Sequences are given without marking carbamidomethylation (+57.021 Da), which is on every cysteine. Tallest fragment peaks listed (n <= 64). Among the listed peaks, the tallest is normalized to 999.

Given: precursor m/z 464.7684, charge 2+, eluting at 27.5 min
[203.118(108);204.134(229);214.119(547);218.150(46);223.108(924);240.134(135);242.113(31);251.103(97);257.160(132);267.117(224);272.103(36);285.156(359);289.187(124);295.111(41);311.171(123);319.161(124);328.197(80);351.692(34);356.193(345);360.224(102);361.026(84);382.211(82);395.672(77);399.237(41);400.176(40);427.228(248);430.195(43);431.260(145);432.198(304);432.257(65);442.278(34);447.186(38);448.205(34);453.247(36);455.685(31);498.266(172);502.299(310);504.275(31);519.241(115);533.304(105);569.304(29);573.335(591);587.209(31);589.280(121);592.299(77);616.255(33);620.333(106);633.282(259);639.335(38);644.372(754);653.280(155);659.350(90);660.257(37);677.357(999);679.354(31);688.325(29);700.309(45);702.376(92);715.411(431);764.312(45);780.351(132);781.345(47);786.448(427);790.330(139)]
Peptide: (carb)-VAAAAAAAAAK (confidence 0.99)
Formula: C39H69N13O13; Monoisotopic mass: 927.5138 Da; Mass error: +9.1 ppm; Explained intensity: 46%; Bonds covered: 9 of 10; Source protein: Homeobox protein engrailed-1 (EN1, Q05925); Protein's organism: Homo sapiens; Order taken from the database: A10-K11
Assignments:
214.119: b2
218.150: y2
257.160: a3
285.156: b3
289.187: y3
328.197: a4
356.193: b4
360.224: y4
399.237: a5
427.228: b5
431.260: y5
498.266: b6
502.299: y6
569.304: b7
573.335: y7
644.372: y8
715.411: y9
786.448: y10

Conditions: The sample was obtained from Homo sapiens. Fragmentation type: HCD.